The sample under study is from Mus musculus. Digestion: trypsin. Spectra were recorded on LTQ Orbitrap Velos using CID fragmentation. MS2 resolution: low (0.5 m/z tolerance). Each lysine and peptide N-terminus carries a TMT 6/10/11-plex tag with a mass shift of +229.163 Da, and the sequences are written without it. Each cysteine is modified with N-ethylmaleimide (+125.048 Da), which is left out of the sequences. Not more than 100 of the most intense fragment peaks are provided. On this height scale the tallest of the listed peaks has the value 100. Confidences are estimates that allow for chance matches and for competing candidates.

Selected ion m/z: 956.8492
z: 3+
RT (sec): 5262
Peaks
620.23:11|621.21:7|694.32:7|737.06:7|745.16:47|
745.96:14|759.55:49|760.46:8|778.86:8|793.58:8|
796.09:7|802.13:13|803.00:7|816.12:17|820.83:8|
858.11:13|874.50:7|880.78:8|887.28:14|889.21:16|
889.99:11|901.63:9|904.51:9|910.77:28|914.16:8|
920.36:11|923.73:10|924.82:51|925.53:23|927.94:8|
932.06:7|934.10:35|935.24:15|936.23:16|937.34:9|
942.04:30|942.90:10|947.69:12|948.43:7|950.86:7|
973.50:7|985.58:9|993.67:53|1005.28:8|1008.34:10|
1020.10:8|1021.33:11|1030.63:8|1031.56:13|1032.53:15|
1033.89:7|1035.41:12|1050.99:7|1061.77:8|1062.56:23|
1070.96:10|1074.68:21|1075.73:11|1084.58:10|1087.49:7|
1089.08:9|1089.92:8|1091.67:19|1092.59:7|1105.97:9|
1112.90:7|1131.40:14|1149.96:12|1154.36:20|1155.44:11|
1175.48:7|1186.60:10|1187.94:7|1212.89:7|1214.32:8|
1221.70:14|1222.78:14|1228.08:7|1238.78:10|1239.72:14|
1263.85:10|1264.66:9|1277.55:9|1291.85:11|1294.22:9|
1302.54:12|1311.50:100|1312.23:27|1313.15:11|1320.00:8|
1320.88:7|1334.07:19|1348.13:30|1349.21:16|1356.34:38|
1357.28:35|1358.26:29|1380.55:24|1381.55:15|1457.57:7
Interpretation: CGYAGSNFPEHIFPALVGRPIIR [strong]
Error: +5.2 ppm
Bond coverage: 7 of 22
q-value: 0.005
Neutral mass: 2867.526 Da
Order taken from the database: C1-F8, P9-E10, P14-A15, L16-I22
Ions assigned: 923.73 is y8, 1091.67 is y10, 1238.78 is y11, 745.16 is y13++, 858.11 is y15++, 1154.36 is b8, 1380.55 is b10, 759.55 is b11++, 816.12 is b12++, 973.50 is b15++, 1348.13 is b22++, 694.32 is y6-NH3, 1074.68 is y10-NH3, 1075.73 is y10-NH3 13C, 1092.59 is y10 13C, 1155.44 is b8 13C, 1381.55 is b10 13C